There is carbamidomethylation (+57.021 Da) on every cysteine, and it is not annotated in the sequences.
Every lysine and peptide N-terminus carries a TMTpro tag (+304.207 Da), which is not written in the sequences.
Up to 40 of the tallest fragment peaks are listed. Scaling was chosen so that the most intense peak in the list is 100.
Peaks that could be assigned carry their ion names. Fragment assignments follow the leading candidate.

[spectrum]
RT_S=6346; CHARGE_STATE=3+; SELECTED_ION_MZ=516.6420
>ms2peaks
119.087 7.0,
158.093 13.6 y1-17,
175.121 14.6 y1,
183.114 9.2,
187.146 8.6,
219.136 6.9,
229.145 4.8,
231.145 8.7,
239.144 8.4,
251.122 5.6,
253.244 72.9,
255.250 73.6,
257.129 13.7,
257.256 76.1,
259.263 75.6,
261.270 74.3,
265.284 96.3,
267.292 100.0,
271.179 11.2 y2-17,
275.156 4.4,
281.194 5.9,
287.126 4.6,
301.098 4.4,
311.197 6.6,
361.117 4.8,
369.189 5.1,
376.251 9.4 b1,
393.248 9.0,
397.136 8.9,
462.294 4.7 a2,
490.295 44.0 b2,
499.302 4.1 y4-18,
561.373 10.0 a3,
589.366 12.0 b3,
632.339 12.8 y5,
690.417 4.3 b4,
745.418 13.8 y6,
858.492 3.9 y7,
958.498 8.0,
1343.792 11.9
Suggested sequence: ANVTILDTQIR
How sure: very strong
Mods: only the fixed ones | Molecular formula: C61[13C]7H119N17[15N]2O21 | Calculated mass: 1546.9003 Da | Cleavages seen: 7 of 10

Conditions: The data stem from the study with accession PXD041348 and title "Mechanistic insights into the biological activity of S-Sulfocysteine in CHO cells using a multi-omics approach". Sample: Cricetulus griseus. Sample details: run type: fraction series; strain: CHO-K1 GS; material: cells; extract: tryptic peptides, high pH reversed-phase fraction; fraction: fraction 3. Cleaved with trypsin. Spectra from timsTOF Pro.